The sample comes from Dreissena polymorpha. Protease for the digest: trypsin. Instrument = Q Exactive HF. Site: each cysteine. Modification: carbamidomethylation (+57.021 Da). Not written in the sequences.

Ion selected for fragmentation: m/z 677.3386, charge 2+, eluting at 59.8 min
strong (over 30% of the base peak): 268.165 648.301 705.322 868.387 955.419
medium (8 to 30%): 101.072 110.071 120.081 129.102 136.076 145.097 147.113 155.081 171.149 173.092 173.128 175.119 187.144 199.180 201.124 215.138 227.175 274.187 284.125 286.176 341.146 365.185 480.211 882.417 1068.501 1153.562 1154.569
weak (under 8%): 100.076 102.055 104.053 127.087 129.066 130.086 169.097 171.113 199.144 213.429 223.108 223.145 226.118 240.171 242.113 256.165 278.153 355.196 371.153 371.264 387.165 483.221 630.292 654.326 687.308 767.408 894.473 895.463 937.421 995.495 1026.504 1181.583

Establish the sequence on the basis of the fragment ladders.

A precursor at m/z 677.3386 with charge 2+ means a neutral mass of 1352.663 Da.

y ions: C-terminus first, starting mass water plus a proton (19.018):
y1 147.113: +128.095 = K
y2 278.153: +131.040 = M
y3 365.185: +87.032 = S
y4 480.211: +115.026 = D
y6 648.301: +168.090 = perhaps A + P (order unknown)
y7 705.322: +57.021 = G
y8 868.387: +163.065 = Y
y9 955.419: +87.032 = S
y10 1068.501: +113.082 = L/I
y11 1181.583: +113.082 = L/I
Remainder from the last y ion to MH+: 172.09 = perhaps A + T (order unknown)

b series, read from the N-terminus, beginning at a proton (1.007):
b2 173.092: +172.085 = perhaps A + T (order unknown)
b3 286.176: +113.084 = L/I

These singly charged ions give only part of the sequence: <172.085>LLSYG<168.090>DSMK. L = Leu or Ile.

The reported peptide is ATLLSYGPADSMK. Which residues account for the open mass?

172.085 Da is AT, whose residues add up to 172.085.
168.090 Da is PA, whose residues add up to 168.090.
Calculated mass 1352.665 Da; observed 1352.663 Da.

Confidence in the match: 99%
Fragment annotation:
  104.053 immonium M
  129.102 y1-H2O
  130.086 y1-NH3
  136.076 immonium Y
  145.097 a2
  147.113 y1
  155.081 b2-H2O
  169.097 internal PA
  173.092 b2
  173.128 internal LS-CO
  187.144 internal TL-CO
  199.180 internal LL-CO
  201.124 internal LS
  215.138 internal TL
  226.118 internal GPA
  227.175 internal LL
  268.165 b3-H2O
  278.153 y2
  284.125 internal PAD
  286.176 b3
  341.146 internal GPAD
  365.185 y3
  371.153 internal PADS
  480.211 y4
  630.292 y6-H2O
  648.301 y6
  687.308 y7-H2O
  705.322 y7
  868.387 y8
  955.419 y9
  1068.501 y10
  1181.583 y11